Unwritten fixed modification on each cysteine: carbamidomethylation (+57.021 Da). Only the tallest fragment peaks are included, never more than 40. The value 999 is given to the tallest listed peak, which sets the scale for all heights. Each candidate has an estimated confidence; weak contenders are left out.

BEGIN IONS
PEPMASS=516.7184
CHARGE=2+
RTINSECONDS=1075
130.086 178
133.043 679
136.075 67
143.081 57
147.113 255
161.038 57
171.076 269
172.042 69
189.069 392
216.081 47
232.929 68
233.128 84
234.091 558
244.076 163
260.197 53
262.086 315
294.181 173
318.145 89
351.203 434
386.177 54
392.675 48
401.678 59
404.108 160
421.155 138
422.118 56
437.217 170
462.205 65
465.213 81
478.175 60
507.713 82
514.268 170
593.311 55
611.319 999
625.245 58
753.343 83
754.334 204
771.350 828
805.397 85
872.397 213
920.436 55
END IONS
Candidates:
#1 CTCPYGFK - 99%
Precursor error: +1.7 ppm; Bond coverage: 7 of 7
Ion assignments:
130.086: y1-NH3
133.043: a1
136.075: immonium Y
147.113: y1
234.091: a2
244.076: b2-H2O
262.086: b2
294.181: y2
318.145: PYG internal
351.203: y3
386.177: y6^2
404.108: b3-H2O
421.155: CPY internal
422.118: b3
465.213: PYGF internal
478.175: CPYG internal
507.713: p-H2O^2
514.268: y4
611.319: y5
771.350: y6
872.397: y7

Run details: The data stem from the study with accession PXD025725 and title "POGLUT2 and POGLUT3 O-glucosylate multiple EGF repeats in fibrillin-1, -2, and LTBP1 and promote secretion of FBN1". Sample organism: Homo sapiens. The protease here was trypsin. The fragmentation method was HCD, and the measurements were made on Q Exactive.